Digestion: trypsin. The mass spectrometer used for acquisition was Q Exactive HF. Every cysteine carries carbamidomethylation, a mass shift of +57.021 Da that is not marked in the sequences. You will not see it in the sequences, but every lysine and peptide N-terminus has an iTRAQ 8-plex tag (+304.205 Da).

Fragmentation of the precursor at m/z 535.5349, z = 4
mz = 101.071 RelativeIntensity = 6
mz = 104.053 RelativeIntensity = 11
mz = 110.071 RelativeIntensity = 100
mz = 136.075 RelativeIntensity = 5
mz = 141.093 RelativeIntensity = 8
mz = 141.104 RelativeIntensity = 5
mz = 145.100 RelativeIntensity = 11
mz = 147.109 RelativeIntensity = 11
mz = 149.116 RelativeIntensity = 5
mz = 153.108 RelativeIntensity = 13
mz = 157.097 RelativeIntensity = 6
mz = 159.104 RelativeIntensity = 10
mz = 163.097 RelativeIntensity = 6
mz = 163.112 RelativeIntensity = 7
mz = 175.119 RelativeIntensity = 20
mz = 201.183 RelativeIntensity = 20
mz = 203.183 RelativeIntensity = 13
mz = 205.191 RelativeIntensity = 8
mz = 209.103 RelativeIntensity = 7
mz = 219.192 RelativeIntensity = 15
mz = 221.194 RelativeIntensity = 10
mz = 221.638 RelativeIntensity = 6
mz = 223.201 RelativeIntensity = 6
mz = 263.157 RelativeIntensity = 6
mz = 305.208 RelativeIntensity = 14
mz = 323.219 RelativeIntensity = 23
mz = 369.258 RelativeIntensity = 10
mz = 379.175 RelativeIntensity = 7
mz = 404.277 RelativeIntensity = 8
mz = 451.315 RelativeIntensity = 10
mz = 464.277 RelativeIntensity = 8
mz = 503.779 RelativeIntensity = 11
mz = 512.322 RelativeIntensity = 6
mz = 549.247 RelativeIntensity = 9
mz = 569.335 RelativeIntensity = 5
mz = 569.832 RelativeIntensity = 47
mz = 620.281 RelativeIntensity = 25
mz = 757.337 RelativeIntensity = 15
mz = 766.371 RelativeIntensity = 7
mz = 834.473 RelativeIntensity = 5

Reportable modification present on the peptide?
Modifications to report: none.

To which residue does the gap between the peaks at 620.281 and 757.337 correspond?
They sit 137.056 apart, and that matches histidine (H) (residue mass 137.059).

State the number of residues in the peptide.
13 amino acid residues.

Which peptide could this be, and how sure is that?
KTANDMIHAENMR (99%)

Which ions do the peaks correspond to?
175.119 y1; 549.247 y4; 620.281 y5; 757.337 y6; 379.175 y6++; 369.258 b1++; 512.322 b4++; 569.832 b5++; 209.103 int(HA); 104.053 M immonium; 110.071 H immonium

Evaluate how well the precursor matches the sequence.
From the calculated m/z, 535.5369, an error of -3.8 ppm follows.

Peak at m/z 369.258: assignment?
m/z 369.258 corresponds to b1++, i.e. the first residue (K), charge 2+.

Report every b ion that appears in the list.
b1, b4 and b5.